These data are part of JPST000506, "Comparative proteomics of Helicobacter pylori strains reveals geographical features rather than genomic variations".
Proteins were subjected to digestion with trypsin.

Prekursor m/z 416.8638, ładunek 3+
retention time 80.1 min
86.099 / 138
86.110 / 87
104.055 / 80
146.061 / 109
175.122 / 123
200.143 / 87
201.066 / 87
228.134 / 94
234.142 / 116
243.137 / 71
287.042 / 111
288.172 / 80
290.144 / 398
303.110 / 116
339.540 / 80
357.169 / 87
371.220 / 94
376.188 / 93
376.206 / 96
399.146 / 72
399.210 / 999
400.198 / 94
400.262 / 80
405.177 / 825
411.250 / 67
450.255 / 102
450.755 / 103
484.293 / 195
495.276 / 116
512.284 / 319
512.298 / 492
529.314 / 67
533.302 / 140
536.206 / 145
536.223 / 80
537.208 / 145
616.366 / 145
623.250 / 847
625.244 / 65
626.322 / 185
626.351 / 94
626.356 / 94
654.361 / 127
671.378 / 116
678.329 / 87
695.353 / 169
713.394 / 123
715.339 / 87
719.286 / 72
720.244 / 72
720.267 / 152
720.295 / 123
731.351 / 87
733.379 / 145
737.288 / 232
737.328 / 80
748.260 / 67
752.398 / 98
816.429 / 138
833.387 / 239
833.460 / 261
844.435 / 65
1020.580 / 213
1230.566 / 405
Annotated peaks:
399.210 → b3
623.250 → y5
405.177 → y3
512.298 → b4
290.144 → y2
737.288 → y6
695.353 → b6-H2O
720.267 → y6-NH3
536.206 → y4
86.099 → immonium L/I
175.122 → y1
495.276 → b4-NH3
228.134 → internal IN
371.220 → a3
104.055 → immonium M
719.286 → y6-H2O
Plausible peptides:
  [+57.0215]-RGQINSMDDR [0.70]